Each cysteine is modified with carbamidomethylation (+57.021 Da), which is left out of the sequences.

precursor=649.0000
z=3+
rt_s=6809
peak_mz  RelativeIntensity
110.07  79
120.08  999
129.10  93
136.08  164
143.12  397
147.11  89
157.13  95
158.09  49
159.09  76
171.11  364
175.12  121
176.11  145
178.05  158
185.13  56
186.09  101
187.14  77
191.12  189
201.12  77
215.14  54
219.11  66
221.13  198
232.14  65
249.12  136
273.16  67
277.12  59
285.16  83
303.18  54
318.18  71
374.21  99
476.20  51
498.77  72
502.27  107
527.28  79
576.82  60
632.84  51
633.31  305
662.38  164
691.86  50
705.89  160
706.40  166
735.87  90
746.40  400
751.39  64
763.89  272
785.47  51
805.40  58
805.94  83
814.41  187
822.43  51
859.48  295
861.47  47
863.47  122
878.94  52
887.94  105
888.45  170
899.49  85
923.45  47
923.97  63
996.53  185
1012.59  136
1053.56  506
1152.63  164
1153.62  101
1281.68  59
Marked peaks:
175.12 y1
232.14 y2
303.18 y3
374.21 y4
502.27 y5
633.31 y6
746.40 y7
859.48 y8
498.77 y9^2
1053.56 y10
527.28 y10^2
1152.63 y11
576.82 y11^2
1281.68 y12
691.86 y13^2
763.89 y15^2
814.41 y16^2
887.94 y17^2
171.11 b2
318.18 b3
158.09 y1-NH3
805.40 y16-H2O^2
878.94 y17-H2O^2
143.12 a2
191.12 int AF-CO
219.11 int AF
221.13 int FT-CO
249.12 int FT
110.07 imm. H
120.08 imm. F
888.45 y17^2 13C
Match: VAFTGSTEVGHLIMQAAGR
Est. probability: 99%
Runners-up: none in contention
Modifications: none; Mass error: -5.4 ppm; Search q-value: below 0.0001; Protein: Aldehyde dehydrogenase domain-containing protein (DPMN_137924, A0A9D4G3C8); Residues the ladder does not order: V1-A2, G5-S6

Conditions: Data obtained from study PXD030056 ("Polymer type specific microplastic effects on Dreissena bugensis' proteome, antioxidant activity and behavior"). The analysed material came from Dreissena rostriformis bugensis. Sample conditions: material: digestive gland. Digestion was done with trypsin. What were the spectra measured on? Q Exactive HF-X.